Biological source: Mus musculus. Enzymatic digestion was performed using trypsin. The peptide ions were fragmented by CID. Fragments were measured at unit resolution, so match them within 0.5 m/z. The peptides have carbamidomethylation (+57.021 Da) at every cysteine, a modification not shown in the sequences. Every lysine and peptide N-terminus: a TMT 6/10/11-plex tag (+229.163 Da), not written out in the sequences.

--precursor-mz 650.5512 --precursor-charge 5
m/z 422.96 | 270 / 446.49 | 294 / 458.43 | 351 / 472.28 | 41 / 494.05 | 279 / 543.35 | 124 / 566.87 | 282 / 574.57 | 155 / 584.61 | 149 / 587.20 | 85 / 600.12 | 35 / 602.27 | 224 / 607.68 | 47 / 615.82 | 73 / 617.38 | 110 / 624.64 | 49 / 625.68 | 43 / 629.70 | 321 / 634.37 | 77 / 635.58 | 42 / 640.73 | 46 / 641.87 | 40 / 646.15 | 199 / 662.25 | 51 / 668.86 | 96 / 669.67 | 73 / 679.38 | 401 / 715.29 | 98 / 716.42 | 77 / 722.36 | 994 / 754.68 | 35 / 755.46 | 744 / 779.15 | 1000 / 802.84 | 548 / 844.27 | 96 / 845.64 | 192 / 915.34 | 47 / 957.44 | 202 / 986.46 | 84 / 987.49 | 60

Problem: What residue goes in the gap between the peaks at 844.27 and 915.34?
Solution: Between the peaks lies a gap of 71.07, matching alanine (A), for which the residue mass is 71.04.

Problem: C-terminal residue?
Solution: K, lysine.

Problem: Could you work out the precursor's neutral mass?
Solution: By the relation M = (m/z − 1.00728) × 5, M is 3247.720 Da.

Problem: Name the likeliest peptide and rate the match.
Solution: EIDQEAAVEVSQLRDPQHDLDRVK
Posterior probability: 99%
Other contenders: n/a

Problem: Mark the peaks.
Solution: y18+++ (779.15); y16+++ (722.36); y19+++ (802.84); y15+++ (679.38); y6-NH3 or b15++ (957.44); y14+++ (646.15); y20+++ (845.64); y12+++ (574.57); b8++ (543.35); b4 (715.29); b5 (844.27); y9++ (668.86); b3 (587.20); b7 (986.46); b7 iso1 (987.49); b6 (915.34); b2 (472.28)

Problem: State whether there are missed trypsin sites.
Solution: 2, located after R14 and R22.

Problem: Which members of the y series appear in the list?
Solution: y9, y12, y14, y15, y16, y18, y19 and y20.

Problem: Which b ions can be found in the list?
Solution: b2, b3, b4, b5, b6, b7 and b8.